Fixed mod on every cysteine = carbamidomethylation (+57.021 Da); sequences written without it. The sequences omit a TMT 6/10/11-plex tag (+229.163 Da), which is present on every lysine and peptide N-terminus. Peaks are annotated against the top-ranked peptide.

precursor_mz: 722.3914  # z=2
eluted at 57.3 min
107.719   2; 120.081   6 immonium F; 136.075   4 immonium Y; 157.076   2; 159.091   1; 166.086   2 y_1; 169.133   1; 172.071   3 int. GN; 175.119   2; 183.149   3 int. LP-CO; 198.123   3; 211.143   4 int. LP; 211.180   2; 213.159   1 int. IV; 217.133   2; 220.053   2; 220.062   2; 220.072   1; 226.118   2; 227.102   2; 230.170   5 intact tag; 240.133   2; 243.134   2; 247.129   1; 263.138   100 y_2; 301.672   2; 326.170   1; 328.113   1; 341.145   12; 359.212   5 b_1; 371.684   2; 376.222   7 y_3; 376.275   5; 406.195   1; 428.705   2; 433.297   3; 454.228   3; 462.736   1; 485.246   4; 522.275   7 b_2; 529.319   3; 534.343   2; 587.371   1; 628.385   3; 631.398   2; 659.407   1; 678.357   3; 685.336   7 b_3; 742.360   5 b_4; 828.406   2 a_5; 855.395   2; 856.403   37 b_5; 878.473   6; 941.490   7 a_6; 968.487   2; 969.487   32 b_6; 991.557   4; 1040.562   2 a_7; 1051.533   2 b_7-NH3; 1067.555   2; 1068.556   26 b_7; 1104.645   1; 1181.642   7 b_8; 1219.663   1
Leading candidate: EYYGNIVLPF (confidence 99%)
Chemical formula: C68[13C]4H103N12[15N]O18
Calculated monoisotopic mass: 1442.7649 Da
Precursor error: +2.3 ppm
Share of listed intensity explained: 73%
Cleavages seen: 9 of 9
Protein's organism: Oceanidesulfovibrio marinus
Observed mass: 1442.768 Da
Termini: one end was not made by the enzyme
Order not shown by the fragments: none

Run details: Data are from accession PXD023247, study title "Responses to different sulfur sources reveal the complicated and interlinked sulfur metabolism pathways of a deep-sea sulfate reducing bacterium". This one is from Oceanidesulfovibrio marinus. Conditions of this sample: run type: fraction series; strain: CS1; material: cells. The digestion used trypsin. Setup: Q Exactive Plus, HCD.